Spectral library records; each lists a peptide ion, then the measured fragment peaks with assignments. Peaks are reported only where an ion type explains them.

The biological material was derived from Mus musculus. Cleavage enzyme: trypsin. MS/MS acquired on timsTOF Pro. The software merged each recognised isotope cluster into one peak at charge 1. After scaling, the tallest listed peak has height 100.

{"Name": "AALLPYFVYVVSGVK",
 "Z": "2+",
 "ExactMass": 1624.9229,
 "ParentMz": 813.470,
 "productMz": [1257.683, 256.166, 997.568, 1370.767, 751.428, 670.324, 850.499, 769.390, 408.189, 390.234, 1160.632, 341.255, 507.258, 489.301, 588.368, 369.249, 298.210],
 "rel_int": [100, 20, 16, 16, 14, 12, 10, 9, 7, 7, 7, 6, 6, 5, 4, 3, 2],
 "ann": ["y_11", "b_3", "y_9", "y_12", "y_7", "int PYFVY", "y_8", "int PYFVYV", "int PYF", "y_4", "y_10", "a_4", "int PYFV", "y_5", "y_6", "b_4", "int ALL"]}
Match confidence: very high

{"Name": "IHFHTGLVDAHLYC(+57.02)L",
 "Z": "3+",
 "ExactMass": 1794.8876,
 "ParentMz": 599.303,
 "productMz": [1228.623, 1341.701, 1200.629, 1664.791, 1682.811, 1636.793, 693.345, 891.400, 1504.764, 546.280, 1091.557, 251.148, 292.132, 773.385, 1210.602, 1020.523, 1476.778, 990.465, 347.175],
 "rel_int": [100, 77, 60, 47, 41, 37, 33, 32, 25, 24, 23, 19, 18, 18, 15, 15, 15, 14, 12],
 "ann": ["b_11", "b_12", "a_11", "b_14", "y_14", "a_14", "b_6", "y_7", "b_13", "b_10(2+)", "b_10", "b_2", "y_2", "y_13(2+)", "b_11-18", "b_9", "a_13", "y_8", "b_6(2+)"]}
Match confidence: very high

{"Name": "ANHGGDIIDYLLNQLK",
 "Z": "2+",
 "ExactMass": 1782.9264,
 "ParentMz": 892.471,
 "productMz": [1783.930, 1598.852, 665.300, 552.217, 778.385, 1524.742, 1712.889, 615.380, 1006.552, 1169.556, 323.144, 502.297],
 "rel_int": [100, 8, 3, 2, 2, 2, 2, 1, 1, 1, 1, 1],
 "ann": ["p", "y_14", "b_7", "b_6", "b_8", "b_14", "y_15", "y_5", "y_8", "b_11", "b_3", "y_4"]}
Match confidence: very high

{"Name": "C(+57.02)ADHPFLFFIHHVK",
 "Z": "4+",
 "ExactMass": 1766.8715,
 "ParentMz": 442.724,
 "productMz": [520.299, 383.238, 780.448, 633.380, 927.516, 374.191, 456.166, 728.281, 484.161, 568.253, 324.129, 358.213, 841.363, 545.286, 652.349, 813.367, 700.285, 408.228, 464.262, 988.436, 1040.594],
 "rel_int": [100, 94, 88, 81, 53, 46, 46, 43, 40, 37, 37, 35, 27, 23, 20, 15, 15, 14, 14, 11, 9],
 "ann": ["y_4", "y_3", "y_6", "y_5", "y_7", "int HHV", "a_4", "b_6", "b_4", "b_9(2+)", "int ADH", "int PFL", "b_7", "int FFIH", "int PFLFF", "a_7", "a_6", "int FLF", "y_7(2+)", "b_8", "y_8"]}
Match confidence: very high

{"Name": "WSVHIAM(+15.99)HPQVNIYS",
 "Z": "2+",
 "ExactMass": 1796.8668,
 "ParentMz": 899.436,
 "productMz": [1797.870, 1529.764, 1416.680, 1692.833, 820.418, 978.461, 623.329, 694.369, 1501.767, 1175.554, 1425.696, 510.246, 552.317, 1511.751],
 "rel_int": [100, 17, 11, 9, 5, 3, 2, 2, 2, 2, 1, 1, 1, 1],
 "ann": ["p", "b_13", "b_12", "b_14", "y_7", "b_8", "b_5", "b_6", "a_13", "y_10", "y_12", "b_4", "int PQVNI", "b_13-18"]}
Match confidence: very high

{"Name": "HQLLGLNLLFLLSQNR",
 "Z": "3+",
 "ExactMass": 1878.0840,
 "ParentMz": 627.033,
 "productMz": [877.486, 776.439, 617.334, 889.523, 730.418, 504.251, 662.397, 1002.607, 549.312, 492.293, 417.219, 861.530, 1149.669, 388.722, 600.310, 990.571, 266.123, 713.392, 501.806, 487.225, 748.447, 985.581, 379.208, 464.298, 634.402, 261.160, 575.339, 758.428],
 "rel_int": [100, 82, 77, 67, 61, 53, 29, 19, 18, 8, 7, 7, 7, 6, 6, 6, 5, 5, 4, 4, 4, 3, 3, 3, 3, 2, 2, 2],
 "ann": ["y_7", "b_7", "y_5", "b_8", "y_6", "y_4", "b_6", "b_9", "b_5", "b_4", "y_3", "a_8", "b_10", "b_7(2+)", "y_5-17", "y_8", "b_2", "y_6-17", "b_9(2+)", "y_4-17", "a_7", "b_9-17", "b_3", "a_4", "a_6", "int LF", "b_10(2+)", "b_7-18"]}
Match confidence: very high